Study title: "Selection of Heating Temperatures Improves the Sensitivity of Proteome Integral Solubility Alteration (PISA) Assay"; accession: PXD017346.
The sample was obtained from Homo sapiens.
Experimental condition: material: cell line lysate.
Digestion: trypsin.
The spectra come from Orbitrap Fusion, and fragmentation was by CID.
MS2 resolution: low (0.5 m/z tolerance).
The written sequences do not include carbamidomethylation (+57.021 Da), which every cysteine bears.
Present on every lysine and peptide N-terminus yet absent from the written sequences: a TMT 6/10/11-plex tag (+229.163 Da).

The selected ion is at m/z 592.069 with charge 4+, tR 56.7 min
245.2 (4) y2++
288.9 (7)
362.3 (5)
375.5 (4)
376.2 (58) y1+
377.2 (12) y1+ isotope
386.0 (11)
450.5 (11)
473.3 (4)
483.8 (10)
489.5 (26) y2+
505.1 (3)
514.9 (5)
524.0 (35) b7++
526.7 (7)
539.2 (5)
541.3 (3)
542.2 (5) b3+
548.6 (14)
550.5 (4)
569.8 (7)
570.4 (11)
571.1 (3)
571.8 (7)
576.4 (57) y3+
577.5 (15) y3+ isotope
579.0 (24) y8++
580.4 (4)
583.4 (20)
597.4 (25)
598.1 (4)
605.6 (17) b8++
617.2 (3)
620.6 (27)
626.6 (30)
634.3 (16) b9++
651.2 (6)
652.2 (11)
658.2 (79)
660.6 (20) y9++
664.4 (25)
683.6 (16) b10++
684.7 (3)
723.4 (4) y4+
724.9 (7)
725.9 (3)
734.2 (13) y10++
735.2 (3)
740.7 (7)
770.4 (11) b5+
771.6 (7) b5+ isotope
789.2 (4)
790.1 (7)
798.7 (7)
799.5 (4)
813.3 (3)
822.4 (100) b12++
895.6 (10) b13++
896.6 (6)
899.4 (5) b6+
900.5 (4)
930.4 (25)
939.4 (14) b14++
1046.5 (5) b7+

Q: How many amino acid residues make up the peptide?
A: It has 16 residues.

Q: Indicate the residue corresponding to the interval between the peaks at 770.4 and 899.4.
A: The separation is 129.0, consistent with glutamate (E) at residue mass 129.0.

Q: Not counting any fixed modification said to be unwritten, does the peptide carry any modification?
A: Yes, record oxidation on M7.

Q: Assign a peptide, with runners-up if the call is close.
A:
1. IAQDLEM[+15.9949]YGVNYFSIK | 99%